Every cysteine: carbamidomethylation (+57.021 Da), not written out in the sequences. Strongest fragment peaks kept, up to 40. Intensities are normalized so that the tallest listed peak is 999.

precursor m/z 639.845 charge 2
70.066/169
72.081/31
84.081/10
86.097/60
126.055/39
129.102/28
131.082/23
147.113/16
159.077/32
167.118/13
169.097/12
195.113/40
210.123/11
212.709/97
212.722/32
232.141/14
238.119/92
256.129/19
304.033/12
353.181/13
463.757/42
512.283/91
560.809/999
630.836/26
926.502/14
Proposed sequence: GTPPPENLQLGR (90%)
Elemental formula: C55H91N17O18
Matched intensity: 85%
Bonds covered: 4 of 11
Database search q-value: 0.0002
Interpreted peaks: P immonium (70.066), L/I immonium (86.097), a2 (131.082), b2 (159.077), int PP-CO (167.118), int PP (195.113), y2 (232.141), b3-H2O (238.119), b3 (256.129), b4 (353.181), y8++ (463.757), y9++ (512.283), y10++ (560.809), parent-H2O++ (630.836), y8 (926.502)

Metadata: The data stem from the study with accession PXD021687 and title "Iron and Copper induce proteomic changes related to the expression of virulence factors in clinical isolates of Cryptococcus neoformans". The analysed material came from Cryptococcus neoformans VNI. The study asks how combined iron and copper exposure changes the cytoplasmic proteome of two clinical isolates of Cryptococcus neoformans var. grubii VNI with high and low pathogenicity. Each isolate was grown in minimal medium with or without 50 µM iron plus 500 µM copper, in four biological replicates, and the conditions were compared by label-free quantitative proteomics. Sample conditions: strain: clinical isolate 2807 (VNI); material: cytoplasmic protein extract of yeast cells; medium: minimal medium. Cleaved with trypsin. Acquired on Q Exactive HF.